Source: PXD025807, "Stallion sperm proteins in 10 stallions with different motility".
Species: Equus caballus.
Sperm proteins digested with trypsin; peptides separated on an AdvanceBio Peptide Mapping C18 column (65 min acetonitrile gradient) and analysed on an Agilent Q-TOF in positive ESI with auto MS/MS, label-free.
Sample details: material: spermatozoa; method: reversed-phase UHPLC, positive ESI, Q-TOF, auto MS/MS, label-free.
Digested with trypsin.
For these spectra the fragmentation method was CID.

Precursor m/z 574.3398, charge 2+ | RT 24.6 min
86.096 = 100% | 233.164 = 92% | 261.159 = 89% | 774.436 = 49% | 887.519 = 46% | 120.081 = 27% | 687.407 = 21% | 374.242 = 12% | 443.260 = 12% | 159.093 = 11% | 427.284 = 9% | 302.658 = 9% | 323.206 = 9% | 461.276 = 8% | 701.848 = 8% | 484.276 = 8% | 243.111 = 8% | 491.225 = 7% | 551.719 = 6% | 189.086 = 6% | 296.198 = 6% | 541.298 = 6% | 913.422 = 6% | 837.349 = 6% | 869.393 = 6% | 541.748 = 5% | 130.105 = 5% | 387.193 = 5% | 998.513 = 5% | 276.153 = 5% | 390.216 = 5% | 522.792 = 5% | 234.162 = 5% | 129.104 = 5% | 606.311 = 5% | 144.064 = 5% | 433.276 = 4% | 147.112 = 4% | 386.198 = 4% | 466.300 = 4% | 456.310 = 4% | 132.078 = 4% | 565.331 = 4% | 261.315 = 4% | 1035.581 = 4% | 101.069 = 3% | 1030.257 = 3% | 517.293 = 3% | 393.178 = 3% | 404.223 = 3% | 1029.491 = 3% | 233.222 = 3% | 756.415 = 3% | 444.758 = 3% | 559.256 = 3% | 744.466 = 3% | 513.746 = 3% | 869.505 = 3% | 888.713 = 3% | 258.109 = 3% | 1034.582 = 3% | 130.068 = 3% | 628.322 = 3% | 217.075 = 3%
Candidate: LFLSLGLQEK
Chance of being right: 0.99
Precursor mass error: +0.2 ppm
Matched intensity: 71%
Protein's organism: Equus caballus
Neutral mass: 1146.665 Da
Ions assigned:
imm. L/I 86.096
a2 233.164
b2 261.159
y7 774.436
y8 887.519
imm. F 120.081
y6 687.407
b3 374.242
b4-H2O 443.260
b4 461.276
y3-NH3 387.193
y2 276.153
y1-H2O 129.104
y1 147.112
y3-H2O 386.198
precursor-H2O 2+ 565.331
y9 isotope 1035.581
y4 517.293
y7-H2O 756.415
b7 744.466
y8-H2O 869.505
internal-QE 258.109
y9 1034.582